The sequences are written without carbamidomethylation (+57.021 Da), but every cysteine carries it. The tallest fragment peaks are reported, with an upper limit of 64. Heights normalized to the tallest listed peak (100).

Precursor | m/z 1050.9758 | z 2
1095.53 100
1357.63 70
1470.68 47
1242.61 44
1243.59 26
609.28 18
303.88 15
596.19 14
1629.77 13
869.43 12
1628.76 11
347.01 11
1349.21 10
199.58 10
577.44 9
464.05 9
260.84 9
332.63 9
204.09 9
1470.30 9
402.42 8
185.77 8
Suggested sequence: DADGNGTIDFPEFLTMMAR (90%)
Formula: C90H137N23O31S2 | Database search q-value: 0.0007 | Order not shown by the fragments: D1-N5, G6-T7, P11-E12, F13-L14, T15-R19
Explained peaks: 609.28 [y5+], 869.43 [y7+], 1095.53 [y9+], 1242.61 [y10+], 1357.63 [y11+], 1470.68 [y12+], 1628.76 [y14+], 1629.77 [y14+ M+1]

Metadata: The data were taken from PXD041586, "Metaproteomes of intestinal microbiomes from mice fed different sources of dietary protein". Sample details: strain: C57BL/6J; material: feces; treatment: 20% casein protein diet. Enzyme: trypsin. Recorded with HCD fragmentation (instrument: Q Exactive HF).